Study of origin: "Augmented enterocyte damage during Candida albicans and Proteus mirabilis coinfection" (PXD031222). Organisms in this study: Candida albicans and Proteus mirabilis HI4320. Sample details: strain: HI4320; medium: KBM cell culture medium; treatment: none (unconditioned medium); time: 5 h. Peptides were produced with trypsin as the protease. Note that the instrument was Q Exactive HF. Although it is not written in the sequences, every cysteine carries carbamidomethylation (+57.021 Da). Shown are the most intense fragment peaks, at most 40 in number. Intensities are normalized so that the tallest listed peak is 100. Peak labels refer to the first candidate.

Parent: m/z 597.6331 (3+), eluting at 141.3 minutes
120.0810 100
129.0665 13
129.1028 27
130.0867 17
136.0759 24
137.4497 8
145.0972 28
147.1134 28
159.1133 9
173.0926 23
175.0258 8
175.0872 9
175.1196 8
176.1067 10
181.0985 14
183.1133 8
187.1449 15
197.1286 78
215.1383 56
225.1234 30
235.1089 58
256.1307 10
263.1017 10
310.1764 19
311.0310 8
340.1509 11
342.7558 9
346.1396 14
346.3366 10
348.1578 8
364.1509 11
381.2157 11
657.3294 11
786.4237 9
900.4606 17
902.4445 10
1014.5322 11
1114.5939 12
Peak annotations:
m/z 120.0810: immonium F
m/z 235.1089: internal-AY
m/z 215.1383: a2
m/z 225.1234: b2-H2O
m/z 145.0972: internal-TA-CO
m/z 147.1134: y1
m/z 129.1028: y1-H2O
m/z 136.0759: immonium Y
m/z 173.0926: internal-TA
m/z 310.1764: y2
m/z 130.0867: y1-NH3
m/z 900.4606: y7
m/z 346.1396: internal-DFT-H2O
m/z 1114.5939: y9
m/z 340.1509: b3-H2O
m/z 381.2157: y3
m/z 657.3294: y5
m/z 364.1509: internal-DFT
m/z 256.1307: y4-NH3++
m/z 348.1578: internal-EFA
Interpretation: ELDFTATLDKEFAYK
How sure: good
Other candidates: none found
PTMs: none; Intensity explained: 68%; Backbone bonds with an ion: 6 of 14; Organism: Proteus mirabilis